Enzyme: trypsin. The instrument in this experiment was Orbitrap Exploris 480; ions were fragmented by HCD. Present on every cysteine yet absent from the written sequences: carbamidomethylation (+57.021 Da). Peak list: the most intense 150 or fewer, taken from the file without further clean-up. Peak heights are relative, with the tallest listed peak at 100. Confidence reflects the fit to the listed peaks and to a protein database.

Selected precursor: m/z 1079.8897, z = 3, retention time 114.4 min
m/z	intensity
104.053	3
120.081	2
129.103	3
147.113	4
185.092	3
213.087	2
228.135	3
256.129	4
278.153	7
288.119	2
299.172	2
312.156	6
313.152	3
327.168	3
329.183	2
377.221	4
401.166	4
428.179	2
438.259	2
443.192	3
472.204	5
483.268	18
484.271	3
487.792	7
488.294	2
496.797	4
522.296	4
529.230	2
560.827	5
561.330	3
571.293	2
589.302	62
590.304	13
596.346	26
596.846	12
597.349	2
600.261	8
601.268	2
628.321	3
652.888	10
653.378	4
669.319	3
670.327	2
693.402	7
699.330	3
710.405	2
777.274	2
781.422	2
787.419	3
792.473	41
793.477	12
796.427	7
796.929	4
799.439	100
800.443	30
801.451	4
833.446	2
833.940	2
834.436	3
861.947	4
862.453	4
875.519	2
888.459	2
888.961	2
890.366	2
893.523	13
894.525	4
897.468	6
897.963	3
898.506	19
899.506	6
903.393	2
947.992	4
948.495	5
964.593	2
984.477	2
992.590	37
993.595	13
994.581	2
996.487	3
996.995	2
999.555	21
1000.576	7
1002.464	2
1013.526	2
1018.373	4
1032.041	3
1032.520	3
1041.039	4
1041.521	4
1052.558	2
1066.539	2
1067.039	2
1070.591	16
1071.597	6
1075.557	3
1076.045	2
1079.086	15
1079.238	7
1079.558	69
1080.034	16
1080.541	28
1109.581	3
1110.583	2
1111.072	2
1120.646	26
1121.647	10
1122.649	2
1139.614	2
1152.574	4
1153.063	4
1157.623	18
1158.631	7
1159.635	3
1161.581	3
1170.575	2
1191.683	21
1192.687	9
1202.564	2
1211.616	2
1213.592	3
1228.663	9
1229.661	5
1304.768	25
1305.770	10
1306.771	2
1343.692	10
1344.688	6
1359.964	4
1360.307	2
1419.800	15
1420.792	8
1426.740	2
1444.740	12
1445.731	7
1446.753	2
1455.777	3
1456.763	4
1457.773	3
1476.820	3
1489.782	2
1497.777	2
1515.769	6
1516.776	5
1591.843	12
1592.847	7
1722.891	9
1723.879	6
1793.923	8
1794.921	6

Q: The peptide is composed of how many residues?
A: The peptide is 32 residues long.

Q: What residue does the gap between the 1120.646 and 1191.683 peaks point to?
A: gap=71.037; residue=alanine (A); residue mass=71.037

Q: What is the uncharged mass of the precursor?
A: 3236.647 Da, calculated as (m/z − 1.00728) × 3.

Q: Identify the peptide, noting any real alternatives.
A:
1. [Acetyl]-AAAARPLVTVQALDGDMATDASATVPIPDVMK	0.99

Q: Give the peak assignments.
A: 799.44 is y7, 589.30 is y5, 792.47 is b8, 992.59 is b10, 800.44 is y7 isotope, 596.35 is b12²⁺, 1120.65 is b11, 1304.77 is b13, 999.56 is y9, 1191.68 is b12, 898.51 is y8, 1157.62 is y11, 483.27 is b5, 1070.59 is y10, 1419.80 is b14, 590.30 is y5 isotope, 893.52 is b9, 993.60 is b10 isotope, 1444.74 is y14, 793.48 is b8 isotope, 1591.84 is b16, 596.85 is b12²⁺ isotope, 652.89 is b13²⁺, 1121.65 is b11 isotope, 1305.77 is b13 isotope, 1343.69 is y13, 1192.69 is b12 isotope, 1722.89 is b17, 1228.66 is y12, 1420.79 is b14 isotope, 1793.92 is b18, 1445.73 is y14 isotope, 693.40 is b7, 1158.63 is y11 isotope, 1592.85 is b16 isotope, 278.15 is y2, 487.79 is b10-H2O²⁺, 796.43 is b16²⁺, 1071.60 is y10 isotope, 1515.77 is y15, 312.16 is internal-PDV, 899.51 is y8 isotope, 1344.69 is y13 isotope, 1794.92 is b18 isotope, 897.47 is b18²⁺, 1229.66 is y12 isotope, 948.50 is b19²⁺ isotope, 560.83 is b11²⁺, 1516.78 is y15 isotope, 801.45 is y7 2nd isotope, 894.53 is b9 isotope, 147.11 is y1, 861.95 is b17²⁺, 496.80 is b10²⁺, 377.22 is y3, 862.45 is b17²⁺ isotope, 947.99 is b19²⁺, 256.13 is b3, 796.93 is b16²⁺ isotope, 401.17 is internal-LDGD, 522.30 is internal-PIPDV, 897.96 is b18²⁺ isotope, 1476.82 is b15, 1161.58 is b24-H2O²⁺, 228.14 is a3, 996.49 is b20-H2O²⁺, 185.09 is b2, 787.42 is b16-H2O²⁺, 327.17 is b4, 484.27 is b5 isotope, 129.10 is y1-H2O, 561.33 is b11²⁺ isotope, 1159.64 is y11 2nd isotope, 104.05 is immonium M, 875.52 is b9-H2O, 997.00 is b20-H2O²⁺ isotope, 488.29 is b10-H2O²⁺ isotope, 1139.61 is y11-H2O, 1122.65 is b11 2nd isotope, 288.12 is internal-ATD, 329.18 is internal-TVQ, 888.46 is b18-H2O²⁺, 1497.78 is y15-H2O, 571.29 is y5-H2O, 964.59 is a10, 1306.77 is b13 2nd isotope, 597.35 is b12²⁺ 2nd isotope, 213.09 is internal-PD, 710.41 is b14²⁺, 888.96 is b18-H2O²⁺ isotope, 299.17 is a4, 781.42 is y7-H2O, 1170.58 is b24²⁺, 438.26 is b9-H2O²⁺

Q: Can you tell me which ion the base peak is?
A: Ion y7 is the peak at m/z 799.439: the last 7 residues (PIPDVMK), charge 1+.